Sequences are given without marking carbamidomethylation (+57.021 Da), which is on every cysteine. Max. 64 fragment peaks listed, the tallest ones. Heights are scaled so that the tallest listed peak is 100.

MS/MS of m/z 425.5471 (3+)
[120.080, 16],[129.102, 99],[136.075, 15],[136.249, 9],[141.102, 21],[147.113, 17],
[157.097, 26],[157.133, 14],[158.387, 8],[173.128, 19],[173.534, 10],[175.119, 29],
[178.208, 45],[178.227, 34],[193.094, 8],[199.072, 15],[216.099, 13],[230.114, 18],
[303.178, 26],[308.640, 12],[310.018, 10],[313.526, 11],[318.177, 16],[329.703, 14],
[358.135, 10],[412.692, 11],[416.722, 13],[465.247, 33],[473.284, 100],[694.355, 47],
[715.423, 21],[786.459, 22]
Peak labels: 175.12 is y1, 216.10 is a2, 303.18 is y2, 358.14 is b3, 473.28 is y4, 715.42 is y5, 786.46 is y6
Proposed sequence: NENMAK(+114.04)GLQR (0.99)
Modifications: a diglycine remnant of ubiquitin on K6
Monoisotopic mass: 1273.6197 Da
Explained intensity: 29%
Bonds covered: 6 of 9
Protein: Signal recognition particle subunit SRP68 (SRP68, Q9UHB9)
Position in protein: 395-404
Taxon: Homo sapiens
Observed mass: 1273.619 Da

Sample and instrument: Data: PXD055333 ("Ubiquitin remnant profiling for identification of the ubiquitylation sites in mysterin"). The sample comes from Homo sapiens. Sample conditions: strain: HEK293T; material: cells; genotype: mysterin RZ finger mutant (H4509A) overexpression; extract: K-ε-GG ubiquitin remnant peptide enrichment. The digest was prepared with trypsin. The instrument was Orbitrap Fusion Lumos, and the fragmentation method was HCD.